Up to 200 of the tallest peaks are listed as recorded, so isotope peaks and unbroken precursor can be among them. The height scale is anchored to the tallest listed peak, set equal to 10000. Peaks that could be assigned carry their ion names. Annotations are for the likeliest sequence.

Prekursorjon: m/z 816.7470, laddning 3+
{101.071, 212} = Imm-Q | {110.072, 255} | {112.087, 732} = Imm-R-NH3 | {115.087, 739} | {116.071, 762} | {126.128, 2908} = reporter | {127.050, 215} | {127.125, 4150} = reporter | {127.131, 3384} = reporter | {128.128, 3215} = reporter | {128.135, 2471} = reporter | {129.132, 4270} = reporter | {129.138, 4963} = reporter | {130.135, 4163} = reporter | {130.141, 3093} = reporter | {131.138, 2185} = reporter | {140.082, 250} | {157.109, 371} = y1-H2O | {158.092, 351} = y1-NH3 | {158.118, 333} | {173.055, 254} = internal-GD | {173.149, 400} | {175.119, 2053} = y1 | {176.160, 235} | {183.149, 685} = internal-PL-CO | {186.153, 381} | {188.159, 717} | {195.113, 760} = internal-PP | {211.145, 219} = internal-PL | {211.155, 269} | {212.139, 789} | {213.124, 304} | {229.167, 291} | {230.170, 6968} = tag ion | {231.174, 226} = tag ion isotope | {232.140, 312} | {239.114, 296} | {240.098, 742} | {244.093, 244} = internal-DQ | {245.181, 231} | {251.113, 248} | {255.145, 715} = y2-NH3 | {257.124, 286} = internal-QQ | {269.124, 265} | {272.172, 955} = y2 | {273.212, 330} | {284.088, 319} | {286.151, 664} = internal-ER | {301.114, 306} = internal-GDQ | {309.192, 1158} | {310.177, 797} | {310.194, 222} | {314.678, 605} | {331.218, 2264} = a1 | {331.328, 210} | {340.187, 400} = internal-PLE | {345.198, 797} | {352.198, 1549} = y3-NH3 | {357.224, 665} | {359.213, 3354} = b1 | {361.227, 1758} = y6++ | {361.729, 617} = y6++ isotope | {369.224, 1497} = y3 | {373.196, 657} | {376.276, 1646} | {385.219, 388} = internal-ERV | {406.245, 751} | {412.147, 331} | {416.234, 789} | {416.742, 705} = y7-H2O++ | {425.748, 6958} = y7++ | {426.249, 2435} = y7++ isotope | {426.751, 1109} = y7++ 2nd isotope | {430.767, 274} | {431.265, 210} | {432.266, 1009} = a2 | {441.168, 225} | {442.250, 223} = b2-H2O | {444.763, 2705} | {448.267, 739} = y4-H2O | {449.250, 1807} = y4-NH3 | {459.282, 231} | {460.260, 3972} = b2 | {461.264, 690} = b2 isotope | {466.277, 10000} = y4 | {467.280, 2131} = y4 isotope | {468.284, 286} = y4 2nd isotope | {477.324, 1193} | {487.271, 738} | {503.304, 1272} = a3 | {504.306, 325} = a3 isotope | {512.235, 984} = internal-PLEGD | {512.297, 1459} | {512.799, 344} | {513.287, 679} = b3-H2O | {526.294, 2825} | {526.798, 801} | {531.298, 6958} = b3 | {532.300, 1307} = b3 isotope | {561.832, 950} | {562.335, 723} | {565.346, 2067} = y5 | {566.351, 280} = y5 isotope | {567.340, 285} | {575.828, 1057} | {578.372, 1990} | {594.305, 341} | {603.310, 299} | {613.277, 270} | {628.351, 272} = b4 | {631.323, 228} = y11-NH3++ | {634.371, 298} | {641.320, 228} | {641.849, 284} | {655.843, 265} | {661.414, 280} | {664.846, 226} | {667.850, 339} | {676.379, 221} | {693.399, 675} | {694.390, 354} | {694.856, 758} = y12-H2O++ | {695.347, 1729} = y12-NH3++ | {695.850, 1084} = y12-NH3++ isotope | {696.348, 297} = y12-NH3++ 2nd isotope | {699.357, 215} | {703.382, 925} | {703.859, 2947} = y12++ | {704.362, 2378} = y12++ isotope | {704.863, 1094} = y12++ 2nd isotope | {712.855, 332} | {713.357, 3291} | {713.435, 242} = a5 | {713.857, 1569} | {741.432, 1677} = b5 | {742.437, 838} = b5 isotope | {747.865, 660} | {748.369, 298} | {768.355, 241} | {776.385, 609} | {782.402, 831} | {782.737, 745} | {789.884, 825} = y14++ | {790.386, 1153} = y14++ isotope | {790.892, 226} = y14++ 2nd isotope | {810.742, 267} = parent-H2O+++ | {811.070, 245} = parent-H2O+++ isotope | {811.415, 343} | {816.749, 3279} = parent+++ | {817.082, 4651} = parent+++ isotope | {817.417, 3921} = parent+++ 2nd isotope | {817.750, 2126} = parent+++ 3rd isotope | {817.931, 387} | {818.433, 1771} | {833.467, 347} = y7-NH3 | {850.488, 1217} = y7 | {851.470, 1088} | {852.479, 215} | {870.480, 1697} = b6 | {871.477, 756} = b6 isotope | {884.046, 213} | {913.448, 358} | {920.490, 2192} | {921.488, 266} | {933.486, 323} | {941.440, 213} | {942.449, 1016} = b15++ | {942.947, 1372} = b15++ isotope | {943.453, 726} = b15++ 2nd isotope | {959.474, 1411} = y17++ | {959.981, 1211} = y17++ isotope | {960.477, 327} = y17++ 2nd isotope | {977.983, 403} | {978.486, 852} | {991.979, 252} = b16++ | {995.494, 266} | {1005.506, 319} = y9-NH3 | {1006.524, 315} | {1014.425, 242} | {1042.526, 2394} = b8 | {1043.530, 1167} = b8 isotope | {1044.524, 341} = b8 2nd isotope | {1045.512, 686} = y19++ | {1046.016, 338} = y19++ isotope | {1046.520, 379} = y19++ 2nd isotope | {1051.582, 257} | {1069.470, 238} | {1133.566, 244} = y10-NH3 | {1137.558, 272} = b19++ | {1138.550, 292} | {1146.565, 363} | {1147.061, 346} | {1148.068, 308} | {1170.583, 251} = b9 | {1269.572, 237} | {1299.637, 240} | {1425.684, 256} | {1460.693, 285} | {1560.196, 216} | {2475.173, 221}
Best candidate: [TMT6plex]-ETAPLEGDQQQGDERVPPPR - 99%
Precursor error: -2.1 ppm | Intensity explained: 72% | Cleavages seen: 15 of 19 | Observed mass: 2447.219 Da | Residues whose order the peaks leave open: G7-D8, Q10-D13

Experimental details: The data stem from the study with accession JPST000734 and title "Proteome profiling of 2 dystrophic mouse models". Sample origin: Mus musculus. The sample: strain: C57BL/6 background; material: tibialis anterior muscle; health: mixed: healthy and Duchenne muscular dystrophy models; time: 16 weeks of age; multiplexed genotypes: wild type, mdx, mdx52 (3 mice each); fraction: IEF fraction 24. Peptides were generated by digestion with trypsin. Tandem mass spectra were obtained on Q Exactive by means of HCD fragmentation.